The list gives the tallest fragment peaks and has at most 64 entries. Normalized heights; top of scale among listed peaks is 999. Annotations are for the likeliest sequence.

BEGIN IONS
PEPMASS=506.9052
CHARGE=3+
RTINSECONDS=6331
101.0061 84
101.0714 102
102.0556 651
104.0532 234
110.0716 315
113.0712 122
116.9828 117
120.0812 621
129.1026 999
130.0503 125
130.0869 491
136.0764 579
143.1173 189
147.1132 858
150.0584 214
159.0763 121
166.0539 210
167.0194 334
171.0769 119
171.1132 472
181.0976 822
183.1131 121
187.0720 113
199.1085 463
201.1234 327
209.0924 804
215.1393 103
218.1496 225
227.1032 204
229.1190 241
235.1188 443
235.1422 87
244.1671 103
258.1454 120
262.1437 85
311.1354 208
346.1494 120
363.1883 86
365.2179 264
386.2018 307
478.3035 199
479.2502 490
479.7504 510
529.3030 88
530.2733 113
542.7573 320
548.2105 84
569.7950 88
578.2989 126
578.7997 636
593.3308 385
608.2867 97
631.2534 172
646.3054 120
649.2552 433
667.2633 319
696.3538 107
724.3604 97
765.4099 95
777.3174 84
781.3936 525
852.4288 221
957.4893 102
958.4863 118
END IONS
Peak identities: y1 +K at 147.1132, y2 +A at 218.1496, y3 +F at 365.2179, y3^2+ at 183.1131, y4 +I at 478.3035, y5 +D at 593.3308, y7 +GM at 781.3936, y8 +A at 852.4288, b2 +HP at 235.1188, b6 at 667.2633, y1-18 at 129.1026, y1-17 at 130.0869, y2-17 at 201.1234, b3-18 at 346.1494, b5-18 at 548.2105, b6-18 at 649.2552, b8-18 at 777.3174, immonium E at 102.0556, immonium M at 104.0532, immonium H at 110.0716, immonium F at 120.0812
Likeliest peptide: HPESN(deam)TAGMDIFAK
Confidence in the match: 0.99
Modified residues: deamidation on N5 | Calculated mass: 1517.6820 Da | Mass error: +7.7 ppm | Intensity explained: 45% | Backbone bonds with an ion: 8 of 13 | Protein: Chloride intracellular channel protein 4 (CLIC4, Q9Y696) | Order taken from the database: H1-P2, E3-T6, G8-M9

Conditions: Species: Homo sapiens. Sample conditions: material: colorectal tissue, microdissected cells (FFPE); clinical group: normal mucosa. Protease used: trypsin. Fragmentation type: HCD.